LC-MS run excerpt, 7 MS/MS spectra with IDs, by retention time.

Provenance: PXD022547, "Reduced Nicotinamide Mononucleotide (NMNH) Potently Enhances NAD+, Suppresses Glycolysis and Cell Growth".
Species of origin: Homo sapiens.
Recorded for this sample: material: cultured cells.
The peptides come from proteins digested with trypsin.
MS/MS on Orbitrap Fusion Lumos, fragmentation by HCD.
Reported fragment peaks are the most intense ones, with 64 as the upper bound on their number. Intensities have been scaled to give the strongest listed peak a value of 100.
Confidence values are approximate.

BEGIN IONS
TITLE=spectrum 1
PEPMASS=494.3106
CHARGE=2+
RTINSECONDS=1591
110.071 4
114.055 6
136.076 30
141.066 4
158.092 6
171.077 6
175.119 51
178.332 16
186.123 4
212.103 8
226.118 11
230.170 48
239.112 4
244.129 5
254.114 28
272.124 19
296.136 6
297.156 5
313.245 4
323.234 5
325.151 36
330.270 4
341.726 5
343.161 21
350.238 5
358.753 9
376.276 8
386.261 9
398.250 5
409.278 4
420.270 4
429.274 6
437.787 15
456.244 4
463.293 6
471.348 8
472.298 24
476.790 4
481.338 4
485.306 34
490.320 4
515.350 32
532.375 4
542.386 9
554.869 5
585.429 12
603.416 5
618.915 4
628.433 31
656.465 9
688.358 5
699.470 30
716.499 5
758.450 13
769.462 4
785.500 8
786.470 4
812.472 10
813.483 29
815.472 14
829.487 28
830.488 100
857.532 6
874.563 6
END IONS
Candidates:
#1 [+42.0106]-AGTALK[+229.1629]R (prob. 99%)
Modifications: acetylation on the N-terminus and a TMT 6/10/11-plex tag on K6; Source protein: Ubiquitin-conjugating enzyme E2 G2 (UBE2G2, P60604); Protein positions: 2-8; Stretches of unproven order: none
Ions assigned:
mz,ion
114.055,b1
158.092,y1-17
171.077,b2
175.119,y1
230.170,whole tag
244.129,a3
254.114,b3-18
272.124,b3
325.151,b4-18
343.161,b4
350.238,y4-17^2
358.753,y4^2
398.250,b6-18^2
409.278,y5^2
429.274,y6-17^2
437.787,y6^2
456.244,b5
471.348,int(LK[+229.1629])
485.306,prec-18^2
515.350,y2-17
532.375,y2
542.386,int(ALK[+229.1629])
628.433,y3-17
699.470,y4-17
716.499,y4
857.532,y6-17
874.563,y6

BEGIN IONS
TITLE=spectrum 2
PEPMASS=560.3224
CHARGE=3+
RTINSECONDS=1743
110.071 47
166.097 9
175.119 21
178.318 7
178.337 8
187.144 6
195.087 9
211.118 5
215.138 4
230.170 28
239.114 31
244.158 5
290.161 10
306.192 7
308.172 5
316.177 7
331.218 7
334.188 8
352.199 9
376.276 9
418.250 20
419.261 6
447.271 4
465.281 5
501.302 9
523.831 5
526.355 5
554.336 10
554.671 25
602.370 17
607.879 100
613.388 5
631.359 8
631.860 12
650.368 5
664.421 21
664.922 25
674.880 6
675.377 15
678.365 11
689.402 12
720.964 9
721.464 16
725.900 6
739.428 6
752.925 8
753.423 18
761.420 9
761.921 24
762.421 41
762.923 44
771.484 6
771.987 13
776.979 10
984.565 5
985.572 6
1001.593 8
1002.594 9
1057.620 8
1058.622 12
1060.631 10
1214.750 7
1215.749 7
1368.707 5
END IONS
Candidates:
#1 [+229.1629]-TSPYPGSK[+229.1629]VER (prob. 90%)
Modifications: a TMT 6/10/11-plex tag on the N-terminus and a TMT 6/10/11-plex tag on K8; Source protein: ADP-ribose pyrophosphatase, mitochondrial (NUDT9, Q9BW91); Protein positions: 67-77; Stretches of unproven order: P3-Y4, P5-E10
Ions assigned:
mz,ion
175.119,y1
230.170,whole tag
331.218,b1
418.250,b2
501.302,y7^2
631.359,y9^2
631.860,y9^2 isotope
650.368,a4
674.880,y10^2
678.365,b4
752.925,b10^2
984.565,y7-17
985.572,y7-17 isotope
1001.593,y7
1002.594,y7 isotope

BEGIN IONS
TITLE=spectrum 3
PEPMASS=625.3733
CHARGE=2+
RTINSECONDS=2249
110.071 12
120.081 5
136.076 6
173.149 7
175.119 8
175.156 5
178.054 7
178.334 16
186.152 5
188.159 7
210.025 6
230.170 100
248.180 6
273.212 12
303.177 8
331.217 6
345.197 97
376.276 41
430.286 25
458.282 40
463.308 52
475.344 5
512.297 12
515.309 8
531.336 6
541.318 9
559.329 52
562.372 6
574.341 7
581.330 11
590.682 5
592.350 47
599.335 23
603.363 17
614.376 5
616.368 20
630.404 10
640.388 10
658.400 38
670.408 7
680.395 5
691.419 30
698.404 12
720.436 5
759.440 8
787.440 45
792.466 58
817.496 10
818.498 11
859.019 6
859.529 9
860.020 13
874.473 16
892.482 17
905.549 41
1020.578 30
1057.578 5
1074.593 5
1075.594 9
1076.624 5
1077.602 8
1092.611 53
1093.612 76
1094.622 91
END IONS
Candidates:
#1 [+229.1629]-DITVESK[+229.1629] (prob. 99%)
Modifications: a TMT 6/10/11-plex tag on the N-terminus and a TMT 6/10/11-plex tag on K7; Source protein: Translin-associated protein X (TSNAX, Q99598); Protein positions: 62-68; Stretches of unproven order: none
Ions assigned:
mz,ion
230.170,whole tag
345.197,b1
376.276,y1
430.286,a2
458.282,b2
463.308,y2
531.336,a3
541.318,b3-18
559.329,b3
574.341,y3-18
592.350,y3
616.368,prec-18^2
630.404,a4
640.388,b4-18
658.400,b4
691.419,y4
759.440,a5
787.440,b5
792.466,y5
874.473,b6
905.549,y6

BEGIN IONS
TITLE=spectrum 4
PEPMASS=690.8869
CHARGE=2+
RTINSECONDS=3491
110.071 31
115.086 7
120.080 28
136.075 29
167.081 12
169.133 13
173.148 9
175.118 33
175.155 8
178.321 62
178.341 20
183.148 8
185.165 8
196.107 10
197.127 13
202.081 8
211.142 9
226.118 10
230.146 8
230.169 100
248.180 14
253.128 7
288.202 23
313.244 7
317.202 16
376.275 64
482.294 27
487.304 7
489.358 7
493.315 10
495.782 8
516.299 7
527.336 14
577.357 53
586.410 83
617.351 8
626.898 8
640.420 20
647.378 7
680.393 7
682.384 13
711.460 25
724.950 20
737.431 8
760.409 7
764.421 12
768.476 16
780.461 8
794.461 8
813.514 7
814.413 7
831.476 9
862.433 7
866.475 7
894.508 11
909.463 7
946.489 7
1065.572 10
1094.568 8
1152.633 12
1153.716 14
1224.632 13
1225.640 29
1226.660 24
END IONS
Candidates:
#1 [+229.1629]-SAQTFLSEIR (prob. 90%)
Modifications: a TMT 6/10/11-plex tag on the N-terminus; Stretches of unproven order: A2-Q3, L6-E8
Ions assigned:
mz,ion
120.080,imm. F
175.118,y1
230.169,whole tag
288.202,y2
317.202,b1
516.299,b3
617.351,b4
682.384,prec-17^2
764.421,b5

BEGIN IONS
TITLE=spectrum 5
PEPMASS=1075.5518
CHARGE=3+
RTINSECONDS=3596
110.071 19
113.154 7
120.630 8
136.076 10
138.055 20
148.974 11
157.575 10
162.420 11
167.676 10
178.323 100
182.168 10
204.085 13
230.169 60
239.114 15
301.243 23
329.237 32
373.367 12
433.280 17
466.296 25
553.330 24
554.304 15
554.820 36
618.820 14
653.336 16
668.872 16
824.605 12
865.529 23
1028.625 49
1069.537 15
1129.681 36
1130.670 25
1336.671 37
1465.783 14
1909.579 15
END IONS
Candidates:
#1 [+229.1629]-VHSPSGALEEC[+57.0215]YVTEIDQDK[+229.1629]YAVR (prob. 90%)
Modifications: a TMT 6/10/11-plex tag on the N-terminus, carbamidomethylation on C11 and a TMT 6/10/11-plex tag on K20; Source protein: Filamin-A (FLNA, P21333); Protein positions: 2368-2391; Stretches of unproven order: P4-E9, C11-T14, I16-D17, Q18-D19, K20-R24
Ions assigned:
mz,ion
110.071,imm. H
136.076,imm. Y
230.169,whole tag
301.243,a1
329.237,b1
433.280,y5^2
466.296,b2
553.330,b3
554.304,b9^2
554.820,y7^2
618.820,b10^2
668.872,y9^2
1069.537,prec-18^3
1336.671,y21^2
1465.783,y10

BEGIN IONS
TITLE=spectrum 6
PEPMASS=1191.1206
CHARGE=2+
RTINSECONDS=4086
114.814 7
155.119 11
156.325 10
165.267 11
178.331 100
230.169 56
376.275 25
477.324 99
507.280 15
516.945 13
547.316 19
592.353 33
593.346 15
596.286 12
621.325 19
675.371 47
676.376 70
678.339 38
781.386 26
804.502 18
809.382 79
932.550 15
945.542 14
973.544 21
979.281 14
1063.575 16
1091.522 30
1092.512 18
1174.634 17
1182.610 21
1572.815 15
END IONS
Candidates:
#1 [+229.1629]-GGYGGGMPANVQMQLVDTK[+229.1629] (prob. 99%)
Modifications: a TMT 6/10/11-plex tag on the N-terminus and a TMT 6/10/11-plex tag on K19; Source protein: CDC42 small effector protein 2 (CDC42SE2, Q9NRR3); Protein positions: 64-82; Stretches of unproven order: G1-Y3, P8-N10, V11-M13, L15-V16
Ions assigned:
mz,ion
230.169,whole tag
376.275,y1
477.324,y2
507.280,b3
592.353,y3
621.325,b5
678.339,b6
781.386,a7
804.502,y5
809.382,b7
932.550,y6
1091.522,b10
1174.634,y8-17
1182.610,prec-17^2

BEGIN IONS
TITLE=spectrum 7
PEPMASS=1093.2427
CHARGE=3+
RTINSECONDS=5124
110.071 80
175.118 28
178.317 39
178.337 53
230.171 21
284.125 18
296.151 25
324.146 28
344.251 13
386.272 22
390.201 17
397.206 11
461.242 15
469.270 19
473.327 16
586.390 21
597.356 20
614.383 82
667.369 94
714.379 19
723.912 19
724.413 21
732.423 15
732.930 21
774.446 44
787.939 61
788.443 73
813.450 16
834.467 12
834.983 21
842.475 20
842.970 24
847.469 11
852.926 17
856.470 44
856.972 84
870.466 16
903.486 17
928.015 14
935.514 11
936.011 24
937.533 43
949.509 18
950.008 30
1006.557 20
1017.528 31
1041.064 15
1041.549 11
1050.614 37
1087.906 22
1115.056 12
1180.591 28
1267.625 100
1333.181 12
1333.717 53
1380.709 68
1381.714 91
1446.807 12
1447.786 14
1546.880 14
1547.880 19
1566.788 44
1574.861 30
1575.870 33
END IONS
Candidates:
#1 [+229.1629]-RVEPPELPADLQHWISYNEASSQLLR (prob. 99%)
Modifications: a TMT 6/10/11-plex tag on the N-terminus; Source protein: Protein THEM6 (THEM6, Q8WUY1); Protein positions: 171-196; Stretches of unproven order: V2-E3, P4-E6, P8-D10, A20-L25
Ions assigned:
mz,ion
110.071,imm. H
175.118,y1
230.171,whole tag
284.125,int(PAD)
296.151,int(HW-28)
324.146,int(HW)
386.272,b1
397.206,int(LPAD)
469.270,b6^2
586.390,a3
597.356,b3-17
614.383,b3
667.369,b10^2
723.912,b11^2
724.413,b11^2 isotope
774.446,y7
787.939,b12^2
788.443,b12^2 isotope
847.469,b13-18^2
856.470,b13^2
856.972,b13^2 isotope
903.486,y8
937.533,b6
949.509,b14^2
950.008,b14^2 isotope
1017.528,y9
1041.064,b16-17^2
1050.614,b7
1180.591,y10
1267.625,y11
1333.717,b10
1380.709,y12
1381.714,y12 isotope
1446.807,b11
1546.880,a12
1547.880,a12 isotope
1566.788,y13
1574.861,b12
1575.870,b12 isotope